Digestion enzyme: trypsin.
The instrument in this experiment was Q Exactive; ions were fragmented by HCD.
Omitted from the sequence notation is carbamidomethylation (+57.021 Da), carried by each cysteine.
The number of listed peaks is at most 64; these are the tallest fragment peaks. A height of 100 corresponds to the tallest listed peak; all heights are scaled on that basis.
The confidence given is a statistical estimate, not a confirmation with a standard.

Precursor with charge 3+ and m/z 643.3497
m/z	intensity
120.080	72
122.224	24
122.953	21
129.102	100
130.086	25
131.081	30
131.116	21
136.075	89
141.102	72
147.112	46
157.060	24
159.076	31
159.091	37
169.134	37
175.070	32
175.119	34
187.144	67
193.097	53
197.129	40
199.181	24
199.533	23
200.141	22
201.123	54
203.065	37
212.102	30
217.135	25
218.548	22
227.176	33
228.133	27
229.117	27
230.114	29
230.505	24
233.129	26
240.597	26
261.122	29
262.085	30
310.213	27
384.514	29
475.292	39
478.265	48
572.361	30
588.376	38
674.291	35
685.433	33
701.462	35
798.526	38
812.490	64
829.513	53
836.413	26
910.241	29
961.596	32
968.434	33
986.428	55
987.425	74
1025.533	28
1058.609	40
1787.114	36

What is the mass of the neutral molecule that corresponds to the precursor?
1927.027 Da, i.e. (m/z − 1.00728) × 3.

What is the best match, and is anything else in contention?
SDLDKDPNTIQLITQVK
ID confidence: 99%

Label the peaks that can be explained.
129.102 is y1-H2O, 130.086 is y1-NH3, 147.112 is y1, 175.070 is a2, 203.065 is b2, 475.292 is y4, 588.376 is y5, 674.291 is b6, 701.462 is y6, 812.490 is y7-NH3, 829.513 is y7, 968.434 is b9-H2O, 986.428 is b9